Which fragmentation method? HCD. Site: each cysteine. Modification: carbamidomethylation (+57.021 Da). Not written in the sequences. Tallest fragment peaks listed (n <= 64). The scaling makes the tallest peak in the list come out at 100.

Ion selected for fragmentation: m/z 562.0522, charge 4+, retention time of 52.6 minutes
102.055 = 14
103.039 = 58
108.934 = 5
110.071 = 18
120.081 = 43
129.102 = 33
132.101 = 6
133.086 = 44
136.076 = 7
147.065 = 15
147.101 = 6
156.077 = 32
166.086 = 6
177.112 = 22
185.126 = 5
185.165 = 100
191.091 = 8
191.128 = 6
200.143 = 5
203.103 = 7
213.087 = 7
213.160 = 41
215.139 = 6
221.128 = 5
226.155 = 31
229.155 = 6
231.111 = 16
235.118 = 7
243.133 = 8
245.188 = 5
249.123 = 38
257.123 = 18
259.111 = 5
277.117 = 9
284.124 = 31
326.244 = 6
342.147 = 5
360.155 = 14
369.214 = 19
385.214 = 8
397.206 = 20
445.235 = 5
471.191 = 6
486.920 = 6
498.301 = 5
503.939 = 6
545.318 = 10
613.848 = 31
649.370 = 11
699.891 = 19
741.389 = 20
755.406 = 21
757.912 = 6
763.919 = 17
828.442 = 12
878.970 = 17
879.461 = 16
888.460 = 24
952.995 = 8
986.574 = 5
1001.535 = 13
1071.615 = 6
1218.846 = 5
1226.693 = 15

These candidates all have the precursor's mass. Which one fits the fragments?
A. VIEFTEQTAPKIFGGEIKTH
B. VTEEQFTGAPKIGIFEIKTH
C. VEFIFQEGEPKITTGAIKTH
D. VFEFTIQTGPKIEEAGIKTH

(A)
Totals of matched b and y ions: 15 for A, 4 for B, 7 for C and 5 for D.

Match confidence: 99%
Ion assignments: 102.06 Imm-E, 110.07 Imm-H, 120.08 Imm-F, 156.08 y1, 185.17 a2, 213.16 b2, 215.14 internal IE-CO, 221.13 internal FT-CO, 226.16 internal PK, 231.11 internal FT-H2O, 243.13 internal IE, 249.12 internal FT, 257.12 y2, 277.12 internal EF, 385.21 y3, 498.30 y4, 613.85 y11 2+, 649.37 y12 2+, 699.89 y13 2+, 741.39 y7, 755.41 y14-NH3 2+, 763.92 y14 2+, 828.44 y15 2+, 878.97 y16 2+, 888.46 y8, 1001.54 y9, 1226.69 y11